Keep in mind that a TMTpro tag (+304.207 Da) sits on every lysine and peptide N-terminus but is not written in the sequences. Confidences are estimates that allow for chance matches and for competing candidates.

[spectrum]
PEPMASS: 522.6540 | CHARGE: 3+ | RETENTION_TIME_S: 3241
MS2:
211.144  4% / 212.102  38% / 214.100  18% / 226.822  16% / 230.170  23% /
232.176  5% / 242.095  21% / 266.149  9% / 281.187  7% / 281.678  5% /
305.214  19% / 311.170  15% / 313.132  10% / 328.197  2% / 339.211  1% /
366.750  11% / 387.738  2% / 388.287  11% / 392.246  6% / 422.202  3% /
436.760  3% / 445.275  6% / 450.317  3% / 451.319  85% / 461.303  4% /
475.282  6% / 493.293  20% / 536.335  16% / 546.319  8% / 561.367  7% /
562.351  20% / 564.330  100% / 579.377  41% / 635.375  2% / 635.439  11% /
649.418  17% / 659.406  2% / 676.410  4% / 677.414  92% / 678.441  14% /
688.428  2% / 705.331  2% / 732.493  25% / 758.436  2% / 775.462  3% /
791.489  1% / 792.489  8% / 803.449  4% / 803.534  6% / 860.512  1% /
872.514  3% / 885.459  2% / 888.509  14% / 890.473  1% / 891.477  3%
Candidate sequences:
1. STALPNVQK (99%)
Calculated mass: 1564.9434 Da
Share of listed intensity explained: 72%
Precursor neutral mass: 1564.940 Da
Order not shown by the fragments: none
Fragment matches: 451.319 (y1+ +K); 579.377 (y2+ +Q); 678.441 (y3+ +V); 792.489 (y4+ +N); 445.275 (y5++ +P); 392.246 (b1+ +S); 493.293 (b2+ +T); 564.330 (b3+ +A); 677.414 (b4+ +L); 888.509 (b6+ +PN); 561.367 (y2-H2O+); 562.351 (y2-NH3+); 281.678 (y2-NH3++); 775.462 (y4-NH3+); 872.514 (y5-NH3+); 436.760 (y5-NH3++); 475.282 (b2-H2O+); 546.319 (b3-H2O+); 659.406 (b4-H2O+); 536.335 (a3+); 649.418 (a4+); 860.512 (a6+); 211.144 (internal LP); 212.102 (internal PN); 311.170 (internal PNV); 305.214 (cleaved tag)

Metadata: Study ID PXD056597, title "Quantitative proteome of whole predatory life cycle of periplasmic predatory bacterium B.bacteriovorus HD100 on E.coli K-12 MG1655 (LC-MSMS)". Species: Bdellovibrio bacteriovorus HD100. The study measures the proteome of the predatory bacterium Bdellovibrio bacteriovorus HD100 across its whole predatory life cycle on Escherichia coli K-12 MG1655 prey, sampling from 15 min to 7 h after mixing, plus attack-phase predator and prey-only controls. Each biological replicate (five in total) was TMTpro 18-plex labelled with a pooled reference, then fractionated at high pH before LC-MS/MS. Sample conditions: strain: HD100 and K-12 MG1655; material: cell pellet; genotype: wild type; medium: Ca/HEPES buffer. Protease for the digest: trypsin. These spectra were measured on Orbitrap Fusion Lumos.